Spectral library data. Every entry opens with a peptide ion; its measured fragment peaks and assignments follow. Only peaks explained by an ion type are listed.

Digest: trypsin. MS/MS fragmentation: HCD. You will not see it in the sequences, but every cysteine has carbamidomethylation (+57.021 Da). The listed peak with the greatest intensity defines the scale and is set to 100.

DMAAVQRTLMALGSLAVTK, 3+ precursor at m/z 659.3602
219.079,81 [a(2)]
247.074,57 [b(2)]
248.159,26 [y(2)]
318.110,55 [b(3)]
394.746,20 [y(8)^2]
437.214,19 [b(8)^2]
559.277,20 [b(10)^2]
594.793,42 [b(11)^2]
675.400,100 [y(7)]
744.930,22 [y(14)^2]
745.432,35 [y(14)^2+i]
788.480,31 [y(8)]
794.467,28 [y(15)^2]
829.983,28 [y(16)^2]
865.501,29 [y(17)^2]
990.562,36 [y(10)]
1188.581,25 [b(11)]
Match probability: 0.99